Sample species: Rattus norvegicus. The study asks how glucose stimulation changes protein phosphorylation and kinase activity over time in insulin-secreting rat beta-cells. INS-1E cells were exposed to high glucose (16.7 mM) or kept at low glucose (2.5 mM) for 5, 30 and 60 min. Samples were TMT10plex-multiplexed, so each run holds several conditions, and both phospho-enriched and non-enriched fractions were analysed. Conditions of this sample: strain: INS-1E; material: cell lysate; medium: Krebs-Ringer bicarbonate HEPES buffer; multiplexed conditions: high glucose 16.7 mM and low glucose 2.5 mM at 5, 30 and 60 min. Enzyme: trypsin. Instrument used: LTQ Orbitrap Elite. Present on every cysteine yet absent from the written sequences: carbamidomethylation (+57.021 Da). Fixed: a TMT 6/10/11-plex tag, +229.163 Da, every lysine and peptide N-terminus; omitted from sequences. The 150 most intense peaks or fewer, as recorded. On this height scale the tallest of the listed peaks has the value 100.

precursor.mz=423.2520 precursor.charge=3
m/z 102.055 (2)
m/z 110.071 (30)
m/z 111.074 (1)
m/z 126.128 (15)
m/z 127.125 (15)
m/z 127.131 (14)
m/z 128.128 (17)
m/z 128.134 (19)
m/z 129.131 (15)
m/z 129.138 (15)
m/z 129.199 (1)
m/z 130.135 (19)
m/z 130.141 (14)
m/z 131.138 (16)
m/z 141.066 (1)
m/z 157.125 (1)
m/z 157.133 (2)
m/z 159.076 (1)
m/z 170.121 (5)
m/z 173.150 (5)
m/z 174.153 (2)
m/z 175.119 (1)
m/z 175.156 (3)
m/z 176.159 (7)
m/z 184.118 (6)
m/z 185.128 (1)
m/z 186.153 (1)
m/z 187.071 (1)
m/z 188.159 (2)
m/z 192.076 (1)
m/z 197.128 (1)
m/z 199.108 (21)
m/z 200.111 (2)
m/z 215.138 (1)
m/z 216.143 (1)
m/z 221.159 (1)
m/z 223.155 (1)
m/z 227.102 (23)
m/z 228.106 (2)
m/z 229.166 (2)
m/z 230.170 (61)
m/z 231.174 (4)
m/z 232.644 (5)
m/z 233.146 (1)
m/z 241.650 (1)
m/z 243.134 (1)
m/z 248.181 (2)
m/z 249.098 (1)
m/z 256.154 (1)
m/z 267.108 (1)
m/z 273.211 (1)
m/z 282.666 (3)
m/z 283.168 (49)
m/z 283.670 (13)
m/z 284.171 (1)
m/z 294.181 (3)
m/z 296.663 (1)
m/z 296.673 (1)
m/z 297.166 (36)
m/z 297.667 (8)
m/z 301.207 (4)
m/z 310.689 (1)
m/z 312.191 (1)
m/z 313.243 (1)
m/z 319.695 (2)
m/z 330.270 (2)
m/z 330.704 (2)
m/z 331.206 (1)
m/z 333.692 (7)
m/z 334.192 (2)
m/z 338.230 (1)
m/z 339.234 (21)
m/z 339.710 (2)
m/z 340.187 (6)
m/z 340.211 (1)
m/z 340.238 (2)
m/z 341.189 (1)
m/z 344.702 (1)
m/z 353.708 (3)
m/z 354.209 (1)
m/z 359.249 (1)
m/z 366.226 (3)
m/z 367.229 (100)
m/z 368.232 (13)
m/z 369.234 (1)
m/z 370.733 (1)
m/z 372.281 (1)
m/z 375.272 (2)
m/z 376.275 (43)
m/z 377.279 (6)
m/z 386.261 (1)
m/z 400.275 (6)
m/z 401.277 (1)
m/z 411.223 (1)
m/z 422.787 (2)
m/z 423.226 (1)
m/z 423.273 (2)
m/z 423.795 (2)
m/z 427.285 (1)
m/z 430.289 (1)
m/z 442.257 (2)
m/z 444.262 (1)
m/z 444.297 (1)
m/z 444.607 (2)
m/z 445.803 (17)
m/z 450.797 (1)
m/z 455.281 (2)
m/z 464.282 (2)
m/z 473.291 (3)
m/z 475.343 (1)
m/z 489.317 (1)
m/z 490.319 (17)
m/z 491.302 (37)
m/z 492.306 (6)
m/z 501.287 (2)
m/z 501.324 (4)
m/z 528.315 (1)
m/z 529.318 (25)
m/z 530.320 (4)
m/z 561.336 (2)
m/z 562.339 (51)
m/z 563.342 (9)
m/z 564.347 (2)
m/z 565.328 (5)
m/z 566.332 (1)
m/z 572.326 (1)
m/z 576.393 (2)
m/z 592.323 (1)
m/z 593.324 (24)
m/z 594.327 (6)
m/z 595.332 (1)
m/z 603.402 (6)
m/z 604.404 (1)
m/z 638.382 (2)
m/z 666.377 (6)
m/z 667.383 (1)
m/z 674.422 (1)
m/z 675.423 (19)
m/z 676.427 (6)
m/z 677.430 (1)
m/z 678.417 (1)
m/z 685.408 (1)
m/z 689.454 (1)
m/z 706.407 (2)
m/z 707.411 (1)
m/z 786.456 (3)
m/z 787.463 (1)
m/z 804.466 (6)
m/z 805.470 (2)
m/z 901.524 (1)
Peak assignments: 102.055: imm(E) | 110.071: imm(H) | 111.074: imm(H) 13C | 126.128: tag reporter | 127.125: tag reporter | 127.131: tag reporter | 128.128: tag reporter | 128.134: tag reporter | 129.131: tag reporter | 129.138: tag reporter | 130.135: tag reporter | 130.141: tag reporter | 131.138: tag reporter | 157.133: LA-CO internal | 159.076: AD-CO internal | 184.118: b1++ | 185.128: LA internal | 187.071: AD internal | 199.108: PE-CO internal | 200.111: PE-CO internal 13C | 215.138: EL-CO internal | 227.102: PE internal | 228.106: PE internal 13C | 230.170: cleaved tag | 231.174: cleaved tag 13C | 232.644: b2++ | 233.146: b2++ 13C | 243.134: EL internal | 297.166: b3++ | 297.667: b3++ 13C | 339.234: a1 | 340.187: PEL internal | 341.189: PEL internal 13C | 344.702: b4-H2O++ | 353.708: b4++ | 354.209: b4++ 13C | 359.249: y1-NH3 | 367.229: b1 | 368.232: b1 13C | 369.234: b1 13C2 | 376.275: y1 | 377.279: y1 13C | 411.223: PELA internal | 442.257: y6-H2O++ | 464.282: b2 | 473.291: y2-H2O | 491.302: y2 | 492.306: y2 13C | 562.339: y3 | 563.342: y3 13C | 564.347: y3 13C2 | 565.328: a3 | 566.332: a3 13C | 593.324: b3 | 594.327: b3 13C | 595.332: b3 13C2 | 675.423: y4 | 676.427: y4 13C | 677.430: y4 13C2 | 678.417: a4 | 706.407: b4 | 707.411: b4 13C | 786.456: y5-H2O | 787.463: y5-H2O 13C | 804.466: y5 | 805.470: y5 13C | 901.524: y6
Best match: HPELADK
Match probability: 99%
Competing matches: -
Calculated mass: 1266.7338 Da; Share of listed intensity explained: 74%; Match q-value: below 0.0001; Stretches of unproven order: none